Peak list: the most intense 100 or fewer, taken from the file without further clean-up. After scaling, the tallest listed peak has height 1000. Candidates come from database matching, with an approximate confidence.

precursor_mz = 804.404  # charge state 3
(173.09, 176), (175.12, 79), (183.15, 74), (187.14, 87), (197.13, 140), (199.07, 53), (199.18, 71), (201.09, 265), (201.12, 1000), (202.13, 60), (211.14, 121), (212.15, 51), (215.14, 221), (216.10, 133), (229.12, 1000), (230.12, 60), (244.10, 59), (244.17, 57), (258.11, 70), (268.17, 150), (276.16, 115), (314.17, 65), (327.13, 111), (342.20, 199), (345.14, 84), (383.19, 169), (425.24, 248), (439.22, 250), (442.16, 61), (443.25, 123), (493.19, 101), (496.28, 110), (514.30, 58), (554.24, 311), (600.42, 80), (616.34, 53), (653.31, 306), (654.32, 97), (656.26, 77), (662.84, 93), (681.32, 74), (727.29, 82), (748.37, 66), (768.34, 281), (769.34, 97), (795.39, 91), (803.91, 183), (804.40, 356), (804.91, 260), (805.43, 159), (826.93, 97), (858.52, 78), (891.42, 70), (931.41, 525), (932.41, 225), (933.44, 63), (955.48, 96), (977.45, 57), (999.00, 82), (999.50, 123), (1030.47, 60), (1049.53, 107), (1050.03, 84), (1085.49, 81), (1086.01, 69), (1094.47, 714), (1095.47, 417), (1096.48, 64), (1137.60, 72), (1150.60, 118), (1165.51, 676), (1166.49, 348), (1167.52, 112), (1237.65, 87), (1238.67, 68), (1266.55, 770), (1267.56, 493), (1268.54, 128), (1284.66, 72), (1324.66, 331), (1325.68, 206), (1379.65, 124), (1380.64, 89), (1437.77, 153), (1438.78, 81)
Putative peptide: AEITSQESQISSYEEELLKAR (confidence 99%)
Calculated mass: 2410.1864 Da; Protein: Epidermal growth factor receptor substrate 15 (Eps15, P42567); Residues: 431-451; Organism: Mus musculus; Precursor neutral mass: 2410.190 Da
What each peak is:
173.09  a2
175.12  y1
201.09  b2
244.17  y4^2+
314.17  b3
600.42  y5
662.84  y11^2+
804.40  parent^3+
826.93  y14^2+
858.52  y7
955.48  y16^2+
999.00  y17^2+
999.50  y17^2+ M+1
1049.53  y18^2+
1050.03  y18^2+ M+1
1150.60  y9
1237.65  y10
1238.67  y10 M+1
1324.66  y11
1437.77  y12
1438.78  y12 M+1
Apparently also in the isolation window: DLLTAYYDVDYEK [z=2] - b2 229.12, y2 276.16, b3 342.20, y3 439.22, b4 443.25, y5 653.31, y7 931.41, y8 1094.47, y9 1165.51, y10 1266.55

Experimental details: Source species: Mus musculus. Proteolysis: trypsin. Acquired on Orbitrap Exploris 480 with HCD.